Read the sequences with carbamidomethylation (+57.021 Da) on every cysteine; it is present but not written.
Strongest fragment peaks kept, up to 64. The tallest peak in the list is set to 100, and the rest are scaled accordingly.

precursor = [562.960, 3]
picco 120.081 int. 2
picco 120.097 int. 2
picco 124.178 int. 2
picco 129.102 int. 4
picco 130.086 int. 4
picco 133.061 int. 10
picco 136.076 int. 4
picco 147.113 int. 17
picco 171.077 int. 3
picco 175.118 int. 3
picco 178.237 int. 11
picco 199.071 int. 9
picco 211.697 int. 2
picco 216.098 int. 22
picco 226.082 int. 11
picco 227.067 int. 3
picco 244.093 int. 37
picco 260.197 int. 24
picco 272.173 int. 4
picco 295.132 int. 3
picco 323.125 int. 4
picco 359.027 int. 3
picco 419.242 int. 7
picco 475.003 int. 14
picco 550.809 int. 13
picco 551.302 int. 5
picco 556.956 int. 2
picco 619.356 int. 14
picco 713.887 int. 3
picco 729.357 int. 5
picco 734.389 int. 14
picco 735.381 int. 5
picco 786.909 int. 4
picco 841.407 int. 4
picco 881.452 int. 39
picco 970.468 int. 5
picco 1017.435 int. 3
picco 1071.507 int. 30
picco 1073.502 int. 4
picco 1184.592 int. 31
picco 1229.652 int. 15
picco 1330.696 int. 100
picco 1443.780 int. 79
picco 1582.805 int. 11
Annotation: y1-H2O 129.102, y1-NH3 130.086, y1 147.113, a2 216.098, b2-H2O 226.082, b2-NH3 227.067, b2 244.093, y2 260.197, y9^2 550.809, parent-H2O^3 556.956, y12-NH3^2 713.887, y13^2 786.909, y10 1229.652, y11 1330.696, y12 1443.780
Assignment: NEITELRNDINDLK
How sure: 99%
Mods: none
Molecular formula: C70H119N21O27
Matched intensity: 57%
Bond coverage: 7 of 13
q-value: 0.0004
Measured neutral mass: 1685.858 Da

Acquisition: The study's record names Spodoptera frugiperda and Trichoplusia ni. Sample details: strain: High Five; material: cells; extract: tryptic peptides, high pH reversed-phase prefractionated; method: MaxQuant Andromeda peak list, HCD FTMS. The peptides result from digestion with trypsin. Fragment peaks have been charge-reduced to 1+ wherever their charge could be determined.